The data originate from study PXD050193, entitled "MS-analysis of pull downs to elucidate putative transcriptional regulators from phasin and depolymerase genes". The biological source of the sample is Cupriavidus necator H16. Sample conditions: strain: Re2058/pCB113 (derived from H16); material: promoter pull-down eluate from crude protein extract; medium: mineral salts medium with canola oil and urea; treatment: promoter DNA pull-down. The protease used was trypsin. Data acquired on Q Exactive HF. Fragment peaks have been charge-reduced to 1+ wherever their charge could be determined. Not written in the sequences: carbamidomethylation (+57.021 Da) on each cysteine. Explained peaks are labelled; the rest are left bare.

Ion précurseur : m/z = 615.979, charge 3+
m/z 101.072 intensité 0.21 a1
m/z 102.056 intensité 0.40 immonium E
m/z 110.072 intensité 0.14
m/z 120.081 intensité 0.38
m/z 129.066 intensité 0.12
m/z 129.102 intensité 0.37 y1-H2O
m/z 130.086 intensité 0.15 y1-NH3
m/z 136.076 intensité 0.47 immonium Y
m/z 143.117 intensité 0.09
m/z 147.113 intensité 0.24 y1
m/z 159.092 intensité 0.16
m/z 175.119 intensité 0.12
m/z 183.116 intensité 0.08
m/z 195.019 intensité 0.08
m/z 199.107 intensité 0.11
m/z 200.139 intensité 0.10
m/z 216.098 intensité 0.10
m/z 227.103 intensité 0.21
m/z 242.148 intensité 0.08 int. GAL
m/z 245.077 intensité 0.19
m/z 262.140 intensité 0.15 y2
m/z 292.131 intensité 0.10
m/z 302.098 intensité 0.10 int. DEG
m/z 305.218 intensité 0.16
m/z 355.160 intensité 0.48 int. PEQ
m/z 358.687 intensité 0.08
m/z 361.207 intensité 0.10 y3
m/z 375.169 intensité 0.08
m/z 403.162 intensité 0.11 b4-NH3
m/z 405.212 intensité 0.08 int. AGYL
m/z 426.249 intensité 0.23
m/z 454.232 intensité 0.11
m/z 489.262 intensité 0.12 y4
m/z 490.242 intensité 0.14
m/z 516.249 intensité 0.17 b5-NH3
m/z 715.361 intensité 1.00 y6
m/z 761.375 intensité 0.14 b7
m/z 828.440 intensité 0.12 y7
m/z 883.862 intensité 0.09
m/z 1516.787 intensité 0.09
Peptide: QAGYLLDEGALPEQVDK, 0.90
Mods: none | Elemental formula: C81H128N20O29 | Monoisotopic mass: 1844.9156 Da | Intensity explained: 60% | Backbone bonds with an ion: 7 of 16 | Source protein: 3-hydroxyacyl-CoA dehydrogenase (H16_A1526, Q0KBG3) | Position in protein: 488-504 | Taxon: Cupriavidus necator | Precursor neutral mass: 1844.915 Da | Residues whose order the peaks leave open: Q1-D7, E8-A10, P12-E13